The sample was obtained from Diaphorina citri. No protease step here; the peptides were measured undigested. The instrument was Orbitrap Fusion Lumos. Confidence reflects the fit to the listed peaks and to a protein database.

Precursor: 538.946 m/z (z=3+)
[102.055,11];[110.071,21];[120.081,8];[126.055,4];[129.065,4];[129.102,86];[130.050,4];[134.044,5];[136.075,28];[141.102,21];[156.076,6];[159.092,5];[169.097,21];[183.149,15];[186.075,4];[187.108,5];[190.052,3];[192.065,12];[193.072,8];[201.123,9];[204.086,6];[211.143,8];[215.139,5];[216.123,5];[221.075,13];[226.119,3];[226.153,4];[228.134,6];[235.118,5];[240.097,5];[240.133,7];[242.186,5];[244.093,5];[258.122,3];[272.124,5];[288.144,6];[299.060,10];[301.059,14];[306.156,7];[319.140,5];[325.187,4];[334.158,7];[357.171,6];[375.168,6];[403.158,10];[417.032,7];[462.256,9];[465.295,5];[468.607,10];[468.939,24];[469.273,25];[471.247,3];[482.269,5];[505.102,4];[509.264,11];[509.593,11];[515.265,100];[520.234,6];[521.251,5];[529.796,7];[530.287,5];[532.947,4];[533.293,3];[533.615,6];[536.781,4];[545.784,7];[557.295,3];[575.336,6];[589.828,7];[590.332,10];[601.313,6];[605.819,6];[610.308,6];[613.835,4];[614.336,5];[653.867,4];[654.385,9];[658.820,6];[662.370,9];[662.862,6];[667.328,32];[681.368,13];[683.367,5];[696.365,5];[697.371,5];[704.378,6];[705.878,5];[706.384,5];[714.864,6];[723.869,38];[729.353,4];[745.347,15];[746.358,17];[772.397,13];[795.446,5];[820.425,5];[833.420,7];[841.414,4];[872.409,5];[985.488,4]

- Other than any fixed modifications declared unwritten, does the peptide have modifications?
  Negative.

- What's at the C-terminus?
  It is aspartate (D).

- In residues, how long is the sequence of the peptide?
  Number of residues: 14.

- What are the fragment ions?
  515.265 -> y13^3, 723.869 -> y12^2, 667.328 -> y11^2, 169.097 -> b2, 141.102 -> a2, 221.075 -> y2, 772.397 -> y13^2, 102.055 -> imm E, 462.256 -> y4, 334.158 -> y3, 545.784 -> y9^2, 833.420 -> y7, 704.378 -> y6, 658.820 -> y11-NH3^2, 714.864 -> y12-H2O^2, 575.336 -> y5, 610.308 -> y10^2, 134.044 -> y1, 532.947 -> precursor-H2O^3, 536.781 -> y9-H2O^2, 325.187 -> int(PLN)

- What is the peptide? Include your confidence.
  APLNEEKEELKLSD (99%)